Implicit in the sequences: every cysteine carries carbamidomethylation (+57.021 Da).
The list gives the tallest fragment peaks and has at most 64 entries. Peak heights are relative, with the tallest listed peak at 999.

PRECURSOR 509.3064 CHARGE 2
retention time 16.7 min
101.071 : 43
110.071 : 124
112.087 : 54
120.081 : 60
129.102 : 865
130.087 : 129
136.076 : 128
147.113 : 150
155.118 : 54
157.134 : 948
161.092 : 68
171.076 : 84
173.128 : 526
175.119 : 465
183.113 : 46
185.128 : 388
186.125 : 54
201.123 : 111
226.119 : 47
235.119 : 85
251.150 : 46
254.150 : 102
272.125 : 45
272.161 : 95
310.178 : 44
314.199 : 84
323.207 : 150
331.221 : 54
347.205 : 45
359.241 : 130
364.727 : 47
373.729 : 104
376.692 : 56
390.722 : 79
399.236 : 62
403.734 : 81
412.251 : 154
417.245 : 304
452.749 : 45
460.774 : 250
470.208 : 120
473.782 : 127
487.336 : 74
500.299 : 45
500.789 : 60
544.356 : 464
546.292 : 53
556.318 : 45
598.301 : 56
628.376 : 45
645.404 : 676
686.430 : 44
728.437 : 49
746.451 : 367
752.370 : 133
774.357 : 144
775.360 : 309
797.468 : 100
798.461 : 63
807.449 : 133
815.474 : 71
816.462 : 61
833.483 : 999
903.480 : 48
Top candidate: ALSTTGKALR
Certainty: near certain
Modifications: none
Elemental formula: C43H80N14O14
Matched intensity: 61%
Bonds covered: 7 of 9
Labelled peaks: {"imm(R-17)": 112.087, "a2": 157.134, "internal LS-28": 173.128, "y1": 175.119, "internal LS-18": 183.113, "b2": 185.128, "internal GK": 186.125, "internal LS": 201.123, "b3-18": 254.150, "b3": 272.161, "y6-18^2": 314.199, "y6^2": 323.207, "y3": 359.241, "y7-18^2": 364.727, "y7^2": 373.729, "y8^2": 417.245, "y4": 487.336, "precursor-18^2": 500.299, "precursor-17^2": 500.789, "y5": 544.356, "y6-17": 628.376, "y6": 645.404, "y7-18": 728.437, "y7": 746.451, "y8-18": 815.474, "y8-17": 816.462, "y8": 833.483}

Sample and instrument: The sample: run type: standard. MS/MS fragmentation: HCD. Material: synthetic peptides.